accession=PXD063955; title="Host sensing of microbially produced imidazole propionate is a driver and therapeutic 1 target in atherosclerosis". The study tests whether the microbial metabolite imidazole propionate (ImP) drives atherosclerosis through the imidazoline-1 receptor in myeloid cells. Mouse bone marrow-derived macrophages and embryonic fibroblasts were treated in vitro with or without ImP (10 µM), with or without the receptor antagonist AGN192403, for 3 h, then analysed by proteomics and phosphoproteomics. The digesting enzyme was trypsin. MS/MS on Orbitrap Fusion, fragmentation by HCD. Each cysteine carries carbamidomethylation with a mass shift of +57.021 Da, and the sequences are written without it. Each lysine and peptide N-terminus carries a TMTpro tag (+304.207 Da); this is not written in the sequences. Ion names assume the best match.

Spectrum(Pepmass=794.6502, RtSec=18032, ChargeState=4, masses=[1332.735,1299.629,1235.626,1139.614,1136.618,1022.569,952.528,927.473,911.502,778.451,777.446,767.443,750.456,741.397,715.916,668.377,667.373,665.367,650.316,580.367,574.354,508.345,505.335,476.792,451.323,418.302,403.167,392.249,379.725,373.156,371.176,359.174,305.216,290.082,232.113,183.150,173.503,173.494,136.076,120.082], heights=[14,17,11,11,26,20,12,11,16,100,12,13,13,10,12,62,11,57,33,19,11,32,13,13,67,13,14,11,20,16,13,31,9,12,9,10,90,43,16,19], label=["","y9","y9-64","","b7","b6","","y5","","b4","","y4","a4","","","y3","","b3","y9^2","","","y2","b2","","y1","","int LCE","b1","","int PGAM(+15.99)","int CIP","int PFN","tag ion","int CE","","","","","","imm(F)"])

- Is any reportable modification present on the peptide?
  Yes, report oxidation on M17.

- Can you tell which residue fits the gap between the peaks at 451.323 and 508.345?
  Observed 57.022, residue mass 57.021, matched to glycine (G).

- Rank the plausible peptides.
  * SLCIPFNPLCELQPGAM(+15.99)CVCGK (confidence 0.99)